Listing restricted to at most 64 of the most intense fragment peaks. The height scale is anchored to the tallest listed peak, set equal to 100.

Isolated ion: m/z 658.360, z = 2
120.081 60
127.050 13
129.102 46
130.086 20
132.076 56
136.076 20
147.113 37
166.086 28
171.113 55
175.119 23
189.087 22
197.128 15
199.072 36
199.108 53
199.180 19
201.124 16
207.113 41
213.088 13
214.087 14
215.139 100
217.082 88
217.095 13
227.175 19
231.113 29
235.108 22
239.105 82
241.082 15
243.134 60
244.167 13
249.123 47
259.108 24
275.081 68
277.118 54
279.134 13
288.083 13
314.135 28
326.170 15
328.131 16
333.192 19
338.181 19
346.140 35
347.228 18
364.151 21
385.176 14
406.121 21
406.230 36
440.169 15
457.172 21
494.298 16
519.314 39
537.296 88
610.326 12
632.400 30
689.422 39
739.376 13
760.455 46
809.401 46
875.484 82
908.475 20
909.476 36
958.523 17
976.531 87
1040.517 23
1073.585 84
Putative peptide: LEPTDAGILGTTK
Confidence in the match: 99%
Elemental formula: C57H98N14O21
Calculated mass: 1314.7031 Da
Bonds covered: 9 of 12
Protein: Melanoma-associated antigen D2 (MAGED2, Q9UNF1)
Protein positions: 352-364
Taxon: Homo sapiens
Measured neutral mass: 1314.705 Da
Peptide ends: one end was not made by the enzyme
Peak labels:
  129.102 y1-H2O+
  130.086 y1-NH3+
  147.113 y1+
  215.139 a2+
  243.134 b2+
  314.135 internal PTD
  406.230 y4+
  519.314 y5+
  537.296 y11++
  632.400 y6+
  689.422 y7+
  760.455 y8+
  875.484 y9+
  958.523 y10-H2O+
  976.531 y10+
  1073.585 y11+

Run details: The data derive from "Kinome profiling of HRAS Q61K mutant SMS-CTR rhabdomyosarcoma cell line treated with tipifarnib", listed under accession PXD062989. Species of origin: Homo sapiens. The sample: strain: SMS-CTR; material: rhabdomyosarcoma cell line; genotype: HRAS Q61K mutant; extract: multiplexed kinase inhibitor bead enrichment. Proteins were digested with trypsin. Tandem mass spectra were obtained on Q Exactive HF by means of HCD fragmentation.